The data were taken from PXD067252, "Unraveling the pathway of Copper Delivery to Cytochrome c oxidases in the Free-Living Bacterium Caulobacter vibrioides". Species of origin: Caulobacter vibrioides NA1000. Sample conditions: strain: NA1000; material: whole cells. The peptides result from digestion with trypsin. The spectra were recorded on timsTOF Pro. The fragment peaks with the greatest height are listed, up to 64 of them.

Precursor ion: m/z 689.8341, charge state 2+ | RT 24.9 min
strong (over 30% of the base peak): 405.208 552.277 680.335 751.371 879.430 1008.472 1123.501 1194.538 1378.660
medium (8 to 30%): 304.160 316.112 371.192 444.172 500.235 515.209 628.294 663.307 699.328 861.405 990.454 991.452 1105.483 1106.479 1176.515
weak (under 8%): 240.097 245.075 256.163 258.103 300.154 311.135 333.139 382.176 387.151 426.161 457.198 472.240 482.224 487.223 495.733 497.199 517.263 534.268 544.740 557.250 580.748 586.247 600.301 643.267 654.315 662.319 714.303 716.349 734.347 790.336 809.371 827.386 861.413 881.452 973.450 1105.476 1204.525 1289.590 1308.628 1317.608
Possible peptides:
  AIADEQAQFTER [firm, 99%]
Modified residues: none | Monoisotopic mass: 1377.6525 Da | Share of listed intensity explained: 85% | Bond coverage: 10 of 11 | From protein: Membrane fusion protein (MFP) family protein (rsaE, A0A0H3C6E1) | Taxon: Caulobacter vibrioides
Marked peaks: 304.160 = y2; 405.208 = y3; 552.277 = y4; 680.335 = y5; 751.371 = y6; 879.430 = y7; 1008.472 = y8; 1123.501 = y9; 1194.538 = y10; 654.315 = y11 2+; 256.163 = b3; 371.192 = b4; 500.235 = b5; 628.294 = b6; 699.328 = b7; 827.386 = b8; 534.268 = y4-H2O; 662.319 = y5-H2O; 663.307 = y5-NH3; 734.347 = y6-NH3; 861.413 = y7-H2O; 990.454 = y8-H2O; 991.452 = y8-NH3; 495.733 = y8-H2O 2+; 1105.483 = y9-H2O; 1106.479 = y9-NH3; 1176.515 = y10-H2O; 482.224 = b5-H2O; 809.371 = b8-H2O; 472.240 = a5; 600.301 = a6; 1378.660 = prec; 245.075 = internal-DE; 300.154 = internal-IAD; 316.112 = internal-ADE; 444.172 = internal-ADEQ